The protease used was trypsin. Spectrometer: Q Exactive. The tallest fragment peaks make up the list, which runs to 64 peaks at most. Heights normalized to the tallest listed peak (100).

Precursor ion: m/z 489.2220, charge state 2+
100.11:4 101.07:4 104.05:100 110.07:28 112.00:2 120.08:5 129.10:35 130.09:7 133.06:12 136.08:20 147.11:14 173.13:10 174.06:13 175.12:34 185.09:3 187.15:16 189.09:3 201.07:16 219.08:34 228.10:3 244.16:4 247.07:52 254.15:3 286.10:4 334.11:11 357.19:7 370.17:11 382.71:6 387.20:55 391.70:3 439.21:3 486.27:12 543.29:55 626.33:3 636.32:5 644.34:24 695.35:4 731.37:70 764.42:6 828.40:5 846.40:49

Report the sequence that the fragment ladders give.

The precursor m/z of 489.2220 at charge 2+ translates to a neutral mass of 976.429 Da.

y series | from C-terminus | start H2O + H+ (19.018):
y1 175.12: +156.10 = R
y3 387.20: +212.08 = a gap consistent with D + P
y4 486.27: +99.07 = V
y5 543.29: +57.02 = G
y6 644.34: +101.05 = T
y7 731.37: +87.03 = S
y8 846.40: +115.03 = D
Delta (MH+ - last y): 131.04 = M

b ladder (N-terminus first), start = proton (1.007):
b2 247.07: +246.06 = a gap consistent with D + M
b3 334.11: +87.04 = S

These steps get as far as MDSTGV[212.08 Da]R, leaving the gaps open.

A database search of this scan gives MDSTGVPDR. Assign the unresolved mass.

212.08: PD, 212.080 by calculation
Total: 976.428 Da calculated, 976.429 Da from the precursor.

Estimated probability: 0.99
Peak annotations:
175.12 y1 +R
387.20 y3 +PD
486.27 y4 +V
543.29 y5 +G
644.34 y6 +T
731.37 y7 +S
846.40 y8 +D
247.07 b2 +MD
334.11 b3 +S
370.17 y3-NH3
626.33 y6-H2O
357.19 y7-H2O^2+
219.08 a2
189.09 int(ST)
254.15 int(GVP)
104.05 M immonium